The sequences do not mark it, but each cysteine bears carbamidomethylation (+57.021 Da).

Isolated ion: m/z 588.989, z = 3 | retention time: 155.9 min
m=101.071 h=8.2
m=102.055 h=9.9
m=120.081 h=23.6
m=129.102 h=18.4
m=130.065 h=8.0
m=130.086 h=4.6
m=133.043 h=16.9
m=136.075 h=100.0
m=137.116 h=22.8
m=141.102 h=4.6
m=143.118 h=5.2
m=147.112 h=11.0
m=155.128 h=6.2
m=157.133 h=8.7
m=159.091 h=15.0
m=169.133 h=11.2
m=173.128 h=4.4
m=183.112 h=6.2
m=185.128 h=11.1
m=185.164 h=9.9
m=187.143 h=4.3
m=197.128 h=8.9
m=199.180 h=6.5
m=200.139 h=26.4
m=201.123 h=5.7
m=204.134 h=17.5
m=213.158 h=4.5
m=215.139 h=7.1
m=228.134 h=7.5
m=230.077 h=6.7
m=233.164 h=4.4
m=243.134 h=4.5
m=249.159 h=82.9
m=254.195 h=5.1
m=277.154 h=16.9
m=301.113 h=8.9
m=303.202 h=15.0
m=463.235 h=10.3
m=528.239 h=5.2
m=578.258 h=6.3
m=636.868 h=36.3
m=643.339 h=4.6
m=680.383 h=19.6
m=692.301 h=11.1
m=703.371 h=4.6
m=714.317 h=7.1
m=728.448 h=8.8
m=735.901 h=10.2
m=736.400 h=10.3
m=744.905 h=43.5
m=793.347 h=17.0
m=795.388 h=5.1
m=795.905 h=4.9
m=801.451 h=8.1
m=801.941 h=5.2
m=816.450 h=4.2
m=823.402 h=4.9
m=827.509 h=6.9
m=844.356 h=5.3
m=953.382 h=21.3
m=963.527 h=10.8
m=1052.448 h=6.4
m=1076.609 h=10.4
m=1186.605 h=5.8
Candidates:
* YIESPVLFLREDVGK, very high, 99%
Mods: none
Annotated peaks: imm(E) (102.055), imm(F) (120.081), y(1)-H2O (129.102), y(1)-NH3 (130.086), imm(Y) (136.075), y(1) (147.112), int PV-CO (169.133), int VL-CO (185.164), int PV (197.128), y(2) (204.134), int VL (213.158), int IE-CO (215.139), int IE (243.134), a(2) (249.159), b(2) (277.154), y(3) (303.202), y(11)²⁺ (636.868), y(12)²⁺ (680.383), y(6) (703.371), y(13)-H2O²⁺ (735.901), y(13)-H2O²⁺ M+1 (736.400), y(13)²⁺ (744.905), y(14)²⁺ (801.451), y(7) (816.450), y(8) (963.527), y(9) (1076.609)

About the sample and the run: The specimen is from Homo sapiens. Experimental condition: material: prostate tissue (FFPE radical prostatectomy); extract: whole cell protein extract, SAX fractionated; method: Super-SILAC spike-in reference, Q Exactive. Peptides were generated by digestion with trypsin. The fragmentation method was HCD.